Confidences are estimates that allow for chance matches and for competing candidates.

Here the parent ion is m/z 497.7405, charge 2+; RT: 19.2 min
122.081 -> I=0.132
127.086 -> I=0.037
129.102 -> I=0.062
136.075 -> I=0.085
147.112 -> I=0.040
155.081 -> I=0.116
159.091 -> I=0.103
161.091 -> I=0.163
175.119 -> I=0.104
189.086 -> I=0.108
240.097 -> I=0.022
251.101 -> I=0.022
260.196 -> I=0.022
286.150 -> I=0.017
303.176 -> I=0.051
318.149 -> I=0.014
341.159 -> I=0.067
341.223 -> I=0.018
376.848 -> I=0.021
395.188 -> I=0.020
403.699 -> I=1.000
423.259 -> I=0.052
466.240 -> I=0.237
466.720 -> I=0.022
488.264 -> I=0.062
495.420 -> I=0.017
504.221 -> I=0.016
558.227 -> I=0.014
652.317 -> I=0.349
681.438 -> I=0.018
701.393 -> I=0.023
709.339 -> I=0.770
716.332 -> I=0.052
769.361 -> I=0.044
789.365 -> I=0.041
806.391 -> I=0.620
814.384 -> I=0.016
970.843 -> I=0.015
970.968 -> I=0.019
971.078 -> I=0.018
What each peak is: 127.086 (int(PG-CO)); 136.075 (Y immonium); 155.081 (int(PG)); 159.091 (W immonium); 161.091 (a(2)); 175.119 (y(1)); 189.086 (b(2)); 286.150 (y(2)-NH3); 303.176 (y(2)); 318.149 (y(4)-NH3²⁺); 341.159 (int(PGW)); 395.188 (y(6)-NH3²⁺); 403.699 (y(6)²⁺); 466.240 (y(3)); 504.221 (int(PGWY)); 652.317 (y(4)); 709.339 (y(5)); 789.365 (y(6)-NH3); 806.391 (y(6))
Best hit: TSPGWYQR
Match confidence: 99%
Formula: C45H63N13O13
Precursor mass error: -0.4 ppm
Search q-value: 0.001
From protein: Acyl-CoA synthetase (SS50377_15002, V6LKT9)
Residues: 177-184
Species: Spironucleus salmonicida
Neutral mass: 993.466 Da
Order taken from the database: T1-S2

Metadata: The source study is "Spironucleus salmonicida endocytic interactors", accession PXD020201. The sample was sourced from Spironucleus salmonicida. The sample: extract: native anti-HA co-immunoprecipitation eluate. Enzyme used for proteolysis: trypsin. The peptides were measured on Orbitrap Fusion Lumos.